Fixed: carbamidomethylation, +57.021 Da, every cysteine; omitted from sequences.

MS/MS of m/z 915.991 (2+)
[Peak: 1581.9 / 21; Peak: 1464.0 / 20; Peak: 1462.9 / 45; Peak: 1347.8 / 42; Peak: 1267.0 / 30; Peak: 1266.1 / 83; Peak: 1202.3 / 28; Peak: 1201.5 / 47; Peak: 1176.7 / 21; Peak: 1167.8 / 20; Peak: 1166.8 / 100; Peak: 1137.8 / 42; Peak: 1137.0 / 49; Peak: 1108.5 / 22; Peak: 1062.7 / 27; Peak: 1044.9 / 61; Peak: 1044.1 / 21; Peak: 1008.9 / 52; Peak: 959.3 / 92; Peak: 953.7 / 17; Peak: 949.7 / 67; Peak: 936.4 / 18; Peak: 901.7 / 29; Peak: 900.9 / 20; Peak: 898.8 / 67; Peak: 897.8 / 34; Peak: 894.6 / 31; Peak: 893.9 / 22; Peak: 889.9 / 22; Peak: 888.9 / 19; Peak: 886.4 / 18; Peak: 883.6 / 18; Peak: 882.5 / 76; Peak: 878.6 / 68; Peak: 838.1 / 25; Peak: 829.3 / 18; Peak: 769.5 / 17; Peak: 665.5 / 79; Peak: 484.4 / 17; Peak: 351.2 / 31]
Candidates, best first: {"[Carbamyl]-LDVIGNNIANVNTVGFK": "leaning"}
Labelled peaks: [(351.2, "y(3)"), (665.5, "y(6)"), (878.6, "y(8)"), (949.7, "y(9)"), (1062.7, "y(10)"), (1176.7, "y(11)"), (1347.8, "y(13)"), (838.1, "y(16)++"), (484.4, "b(4)"), (769.5, "b(7)"), (882.5, "b(8)"), (953.7, "b(9)"), (1166.8, "b(11)"), (1462.9, "b(14)-H2O"), (883.6, "b(8) isotope"), (1167.8, "b(11) isotope"), (1464.0, "b(14)-H2O isotope")]

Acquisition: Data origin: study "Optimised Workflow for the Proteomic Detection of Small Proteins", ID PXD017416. organism=Bacillus subtilis subsp. subtilis str. 168. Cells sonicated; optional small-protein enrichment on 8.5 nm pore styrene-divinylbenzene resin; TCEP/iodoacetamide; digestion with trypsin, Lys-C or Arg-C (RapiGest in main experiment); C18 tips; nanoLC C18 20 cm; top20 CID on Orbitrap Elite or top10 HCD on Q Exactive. Proteins were cut into peptides with trypsin. The method of fragmentation was CID. Fragment masses are of low resolution, good to about 0.5 m/z.